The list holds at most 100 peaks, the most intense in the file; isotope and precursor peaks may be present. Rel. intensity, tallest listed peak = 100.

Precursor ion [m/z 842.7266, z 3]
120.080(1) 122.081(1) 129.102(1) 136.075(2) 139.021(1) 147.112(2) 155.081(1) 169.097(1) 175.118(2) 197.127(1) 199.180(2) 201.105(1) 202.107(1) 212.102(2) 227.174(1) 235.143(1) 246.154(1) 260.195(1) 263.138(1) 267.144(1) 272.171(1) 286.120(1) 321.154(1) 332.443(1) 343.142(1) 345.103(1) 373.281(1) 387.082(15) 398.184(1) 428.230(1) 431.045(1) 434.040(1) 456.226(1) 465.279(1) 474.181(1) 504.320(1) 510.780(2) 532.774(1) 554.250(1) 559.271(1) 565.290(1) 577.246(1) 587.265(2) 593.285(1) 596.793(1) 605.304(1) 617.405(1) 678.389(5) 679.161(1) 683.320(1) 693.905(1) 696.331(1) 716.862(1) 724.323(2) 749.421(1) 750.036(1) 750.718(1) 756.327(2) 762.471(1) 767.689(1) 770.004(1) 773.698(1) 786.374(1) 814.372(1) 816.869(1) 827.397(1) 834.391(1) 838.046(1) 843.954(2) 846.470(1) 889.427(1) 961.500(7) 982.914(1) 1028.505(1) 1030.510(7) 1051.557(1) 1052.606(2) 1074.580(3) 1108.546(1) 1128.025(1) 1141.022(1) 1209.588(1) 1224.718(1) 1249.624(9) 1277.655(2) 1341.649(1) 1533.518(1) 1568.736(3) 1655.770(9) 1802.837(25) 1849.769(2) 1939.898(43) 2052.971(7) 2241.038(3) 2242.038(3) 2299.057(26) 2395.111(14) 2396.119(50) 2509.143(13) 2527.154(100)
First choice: MPGGMIHFSGFDNDRADQLVYR
Estimated confidence: 99%
PTMs: none | Chemical formula: C110H164N32O33S2 | Precursor mass error: -0.0 ppm | Matched intensity: 34% | Bonds covered: 12 of 21 | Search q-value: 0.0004 | Source protein: Inactive serine protease 35 (PRSS35, Q8N3Z0) | Residues: 302-323 | Species: Homo sapiens | Precursor neutral mass: 2525.158 Da | Residues whose order the peaks leave open: P2-G3, G10-D12, N13-D14, R15-D17, Q18-Y21
What each peak is: 120.080 = imm F; 136.075 = imm Y; 175.118 = y1; 201.105 = a2; 212.102 = internal-PGG; 286.120 = b3; 321.154 = y2-NH3; 343.142 = b4; 345.103 = internal-DND; 456.226 = internal-PGGMI; 474.181 = b5; 510.780 = y8 2+; 559.271 = a6; 587.265 = b6; 593.285 = internal-PGGMIH; 678.389 = y5; 696.331 = a7; 724.323 = b7; 1141.022 = y20-NH3 2+; 1249.624 = y10; 1568.736 = y13; 1655.770 = y14; 1802.837 = y15; 1939.898 = y16; 2052.971 = y17; 2241.038 = y19; 2242.038 = y19 iso1; 2395.111 = y21

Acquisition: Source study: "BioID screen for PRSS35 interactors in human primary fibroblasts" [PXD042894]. The material is from Homo sapiens. The sample: strain: primary fibroblasts; material: cells; genotype: doxycycline-inducible PRSS35-BirA-HA; treatment: doxycycline + biotin; dose: 20 ng/ml doxycycline, 50 uM biotin; time: 16 h pre-treatment then 24 h with biotin; extract: streptavidin pull-down of biotinylated proteins. Digested with trypsin. The instrument in this experiment was Q Exactive HF.